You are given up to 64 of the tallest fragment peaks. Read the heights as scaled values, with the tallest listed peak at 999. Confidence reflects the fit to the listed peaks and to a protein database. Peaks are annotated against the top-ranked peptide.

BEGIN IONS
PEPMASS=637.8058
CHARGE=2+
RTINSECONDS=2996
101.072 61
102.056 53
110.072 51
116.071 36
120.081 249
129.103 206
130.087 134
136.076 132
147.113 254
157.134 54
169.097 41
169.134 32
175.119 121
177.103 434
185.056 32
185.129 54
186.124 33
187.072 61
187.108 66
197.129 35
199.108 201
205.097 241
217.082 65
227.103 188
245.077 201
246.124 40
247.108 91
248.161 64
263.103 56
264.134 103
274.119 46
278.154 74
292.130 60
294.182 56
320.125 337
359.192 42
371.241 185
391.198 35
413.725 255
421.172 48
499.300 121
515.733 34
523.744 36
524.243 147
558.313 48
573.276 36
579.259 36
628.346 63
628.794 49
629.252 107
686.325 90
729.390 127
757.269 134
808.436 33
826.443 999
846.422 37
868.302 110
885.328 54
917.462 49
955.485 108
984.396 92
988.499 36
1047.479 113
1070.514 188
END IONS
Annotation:
- 101.072: imm(Q)
- 102.056: imm(E)
- 120.081: imm(F)
- 169.134: internal PV-CO
- 175.119: y1
- 177.103: a2
- 197.129: internal PV
- 199.108: internal PT
- 205.097: b2
- 217.082: internal DE-CO
- 227.103: internal EP
- 245.077: internal DE
- 263.103: internal FD
- 292.130: a3
- 320.125: b3
- 371.241: y3
- 413.725: y7^2
- 499.300: y4
- 628.346: y5
- 628.794: p-H2O^2
- 629.252: b6-H2O
- 729.390: y6
- 808.436: y7-H2O
- 826.443: y7
- 955.485: y8
- 984.396: b9-NH3
- 1070.514: y9
First choice: GFDEPTEQPVR (0.99)
Protein match: Jupiter microtubule associated homolog 1 (JPT1, Q9UK76)
Organism: Homo sapiens
Precursor neutral mass: 1273.597 Da

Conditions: Sample organism: Homo sapiens. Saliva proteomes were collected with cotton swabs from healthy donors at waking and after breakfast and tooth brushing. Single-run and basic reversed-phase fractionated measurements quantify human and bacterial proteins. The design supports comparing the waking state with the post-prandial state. Fragmentation used: HCD.